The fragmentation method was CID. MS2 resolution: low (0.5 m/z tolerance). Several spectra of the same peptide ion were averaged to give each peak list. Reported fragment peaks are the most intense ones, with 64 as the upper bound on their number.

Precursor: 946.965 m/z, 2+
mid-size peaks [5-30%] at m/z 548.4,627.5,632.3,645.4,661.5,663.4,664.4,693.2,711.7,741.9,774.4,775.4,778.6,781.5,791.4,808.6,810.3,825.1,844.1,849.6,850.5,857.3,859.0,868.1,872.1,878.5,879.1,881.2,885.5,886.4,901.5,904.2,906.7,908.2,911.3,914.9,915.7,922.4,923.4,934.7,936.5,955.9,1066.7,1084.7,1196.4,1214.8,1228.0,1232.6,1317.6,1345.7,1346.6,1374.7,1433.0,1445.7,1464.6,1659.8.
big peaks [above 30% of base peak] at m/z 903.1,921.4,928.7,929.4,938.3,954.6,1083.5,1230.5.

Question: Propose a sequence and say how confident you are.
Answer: ASSDSAGSFEPPVISNISK [0.99]

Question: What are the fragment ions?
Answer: 548.4: y5, 645.4: b8-H2O, 661.5: y6, 663.4: b8, 810.3: b9, 857.3: y8, 859.0: y17-H2O^2, 868.1: y17^2, 911.3: a10 or y18^2, 921.4: b10-H2O, 922.4: b10-H2O+i, 936.5: y9-H2O, 938.3: precursor-H2O^2, 954.6: y9, 1066.7: y10-NH3, 1083.5: y10, 1084.7: y10+i, 1230.5: y11, 1232.6: b13, 1317.6: y12, 1345.7: b14, 1346.6: b14+i, 1374.7: y13, 1445.7: y14, 1659.8: b17